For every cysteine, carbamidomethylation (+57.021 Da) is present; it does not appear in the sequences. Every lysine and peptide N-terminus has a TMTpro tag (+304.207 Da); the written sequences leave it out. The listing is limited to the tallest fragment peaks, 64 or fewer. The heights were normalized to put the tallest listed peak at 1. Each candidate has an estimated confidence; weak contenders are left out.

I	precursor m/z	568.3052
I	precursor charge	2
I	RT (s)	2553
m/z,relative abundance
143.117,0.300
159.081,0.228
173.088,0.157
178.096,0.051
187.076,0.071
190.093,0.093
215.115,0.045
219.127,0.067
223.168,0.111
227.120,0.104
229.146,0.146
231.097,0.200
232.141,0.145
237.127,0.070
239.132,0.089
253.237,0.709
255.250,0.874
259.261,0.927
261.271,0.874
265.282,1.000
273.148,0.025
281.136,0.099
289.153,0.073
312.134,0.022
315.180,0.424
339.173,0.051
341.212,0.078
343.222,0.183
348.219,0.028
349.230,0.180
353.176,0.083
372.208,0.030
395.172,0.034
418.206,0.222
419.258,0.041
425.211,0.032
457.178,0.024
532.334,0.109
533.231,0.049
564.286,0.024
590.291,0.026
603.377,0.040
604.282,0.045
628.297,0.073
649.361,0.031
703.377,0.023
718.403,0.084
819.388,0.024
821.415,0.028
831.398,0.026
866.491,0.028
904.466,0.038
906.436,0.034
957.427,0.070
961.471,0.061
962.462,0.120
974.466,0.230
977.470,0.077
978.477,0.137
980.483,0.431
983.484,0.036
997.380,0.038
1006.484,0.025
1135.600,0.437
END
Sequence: GGIADADGR (90%)
Mods: only the fixed ones; Chemical formula: C40[13C]7H79N13[15N]2O17; Mass error: +0.4 ppm; Matched intensity: 12%; Neutral mass: 1134.596 Da; Order taken from the database: G1-G2, A6-D7, G8-R9
Marked peaks:
215.115 → y2-NH3+
232.141 → y2+
418.206 → y4+
419.258 → b2+
532.334 → b3+
533.231 → y5+
603.377 → b4+
718.403 → b5+
904.466 → b7+
1135.600 → p+

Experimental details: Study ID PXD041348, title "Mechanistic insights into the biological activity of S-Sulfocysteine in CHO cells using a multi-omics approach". The material is from Cricetulus griseus. Sample conditions: run type: fraction series; strain: CHO-K1 GS; material: cells; extract: tryptic peptides, high pH reversed-phase fraction; fraction: fraction 1. Proteins were subjected to digestion with trypsin. Note that the instrument was timsTOF Pro.